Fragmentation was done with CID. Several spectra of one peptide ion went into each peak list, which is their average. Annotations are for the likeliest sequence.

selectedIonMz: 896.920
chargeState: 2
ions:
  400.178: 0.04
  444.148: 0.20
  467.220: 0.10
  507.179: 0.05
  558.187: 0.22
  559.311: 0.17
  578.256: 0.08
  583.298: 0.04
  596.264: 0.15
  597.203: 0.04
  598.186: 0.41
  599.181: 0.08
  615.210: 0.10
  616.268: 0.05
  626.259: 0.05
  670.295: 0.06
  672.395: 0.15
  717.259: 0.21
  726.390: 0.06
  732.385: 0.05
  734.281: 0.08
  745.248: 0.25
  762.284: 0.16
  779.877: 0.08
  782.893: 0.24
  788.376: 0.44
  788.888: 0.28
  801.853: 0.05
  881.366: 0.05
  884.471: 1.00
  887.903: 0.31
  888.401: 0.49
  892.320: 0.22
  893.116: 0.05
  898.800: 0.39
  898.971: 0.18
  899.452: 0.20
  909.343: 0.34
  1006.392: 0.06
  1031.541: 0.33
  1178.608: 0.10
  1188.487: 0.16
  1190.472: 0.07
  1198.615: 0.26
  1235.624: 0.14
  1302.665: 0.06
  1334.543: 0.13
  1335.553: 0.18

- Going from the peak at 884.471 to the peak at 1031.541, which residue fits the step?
  Observed 147.070, residue mass 147.068, matched to phenylalanine (F).

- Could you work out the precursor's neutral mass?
  1791.825 Da [(m/z − 1.00728) × 2].

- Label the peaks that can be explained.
  559.311 = y5, 672.395 = y6 +L, 884.471 = y8 +PD, 1031.541 = y9 +F, 1178.608 = y10 +F, 1235.624 = y11 +G, 788.376 = y14++ +PEN, 444.148 = b4, 558.187 = b5 +N, 615.210 = b6 +G, 762.284 = b7 +F, 909.343 = b8 +F, 1006.392 = b9 +P, 779.877 = y14-NH3++, 597.203 = b6-H2O, 598.186 = b6-NH3, 745.248 = b7-NH3, 892.320 = b8-NH3, 734.281 = a7, 887.903 = p-H2O++, 888.401 = p-NH3++, 599.181 = b6-NH3 13C, 788.888 = y14++ 13C

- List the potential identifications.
  C[Carbamidomethyl]GPENGFFPDLSTVPR
Assignment confidence: 99%